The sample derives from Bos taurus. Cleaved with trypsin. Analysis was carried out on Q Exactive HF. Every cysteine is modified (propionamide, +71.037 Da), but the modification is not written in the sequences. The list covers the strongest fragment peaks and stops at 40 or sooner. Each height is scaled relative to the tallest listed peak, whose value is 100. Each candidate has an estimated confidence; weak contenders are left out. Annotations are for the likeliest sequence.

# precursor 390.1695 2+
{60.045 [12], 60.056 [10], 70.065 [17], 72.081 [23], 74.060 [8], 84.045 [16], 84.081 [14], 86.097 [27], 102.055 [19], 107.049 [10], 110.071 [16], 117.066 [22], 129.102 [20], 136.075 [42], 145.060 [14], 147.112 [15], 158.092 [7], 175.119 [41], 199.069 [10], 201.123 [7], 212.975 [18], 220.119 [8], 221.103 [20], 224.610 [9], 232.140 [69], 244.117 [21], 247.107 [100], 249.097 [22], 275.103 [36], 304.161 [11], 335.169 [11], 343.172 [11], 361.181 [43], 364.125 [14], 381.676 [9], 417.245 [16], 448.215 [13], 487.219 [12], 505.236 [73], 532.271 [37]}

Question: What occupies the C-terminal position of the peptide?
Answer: The residue is arginine (R).

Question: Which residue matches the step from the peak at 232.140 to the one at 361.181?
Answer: A residue mass of 129.043, that of glutamate (E), matches the observed gap of 129.041.

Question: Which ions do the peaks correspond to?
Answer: {"247.107": "a_2", "505.236": "y_5", "232.140": "y_2", "361.181": "y_3", "136.075": "immonium Y", "175.119": "y_1", "275.103": "b_2", "117.066": "GS-CO internal", "244.117": "y_5-H2O++", "102.055": "immonium E", "84.045": "a_1", "145.060": "GS internal", "448.215": "y_4", "60.045": "immonium S", "343.172": "y_3-H2O", "224.610": "y_4++", "158.092": "y_1-NH3"}

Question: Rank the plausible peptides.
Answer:
- (pyro)-QYGSEGR | 99%

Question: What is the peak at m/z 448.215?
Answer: The peak at m/z 448.215 belongs to y_4, i.e. the last 4 residues (SEGR), charge 1+.

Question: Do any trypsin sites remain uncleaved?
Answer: No missed cleavages.